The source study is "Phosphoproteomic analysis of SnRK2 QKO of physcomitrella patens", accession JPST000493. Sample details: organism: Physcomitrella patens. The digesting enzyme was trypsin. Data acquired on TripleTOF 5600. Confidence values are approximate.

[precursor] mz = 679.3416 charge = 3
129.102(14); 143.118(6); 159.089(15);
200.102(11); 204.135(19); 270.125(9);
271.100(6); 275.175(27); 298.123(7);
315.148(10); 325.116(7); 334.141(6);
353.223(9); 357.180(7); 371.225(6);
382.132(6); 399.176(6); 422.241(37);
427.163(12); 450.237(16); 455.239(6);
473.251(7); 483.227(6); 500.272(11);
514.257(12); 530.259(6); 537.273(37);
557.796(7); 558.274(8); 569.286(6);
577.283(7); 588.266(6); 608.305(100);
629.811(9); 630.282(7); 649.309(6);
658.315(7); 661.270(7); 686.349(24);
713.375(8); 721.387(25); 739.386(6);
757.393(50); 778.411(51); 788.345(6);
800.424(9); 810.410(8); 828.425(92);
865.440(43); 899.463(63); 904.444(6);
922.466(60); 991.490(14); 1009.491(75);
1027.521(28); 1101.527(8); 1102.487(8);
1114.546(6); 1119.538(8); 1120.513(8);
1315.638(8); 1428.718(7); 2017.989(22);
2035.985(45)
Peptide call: KLEEWAAAQSGSGIADFAGK (99%)
PTMs: none
Calculated mass: 2035.0011 Da
Backbone bonds with an ion: 16 of 19
What each peak is: 129.102 (y1-H2O) | 159.089 (W immonium) | 200.102 (internal AQ) | 204.135 (y2) | 275.175 (y3) | 334.141 (internal ADF) | 353.223 (b3-H2O) | 357.180 (internal GIAD) | 371.225 (b3) | 422.241 (y4) | 450.237 (b8++) | 500.272 (b4) | 514.257 (b9++) | 537.273 (y5) | 569.286 (y12++) | 577.283 (b11-H2O++) | 608.305 (y6) | 629.811 (b12++) | 649.309 (b13-H2O++) | 658.315 (b13++) | 686.349 (b5) | 721.387 (y7) | 739.386 (b6-H2O) | 757.393 (b6) | 778.411 (y8) | 810.410 (b7-H2O) | 828.425 (b7) | 865.440 (y9) | 899.463 (b8) | 904.444 (y10-H2O) | 922.466 (y10) | 991.490 (y11-H2O) | 1009.491 (y11) | 1027.521 (b9) | 1114.546 (b10) | 1119.538 (y12-H2O) | 1120.513 (y12-NH3) | 1315.638 (b13) | 1428.718 (b14)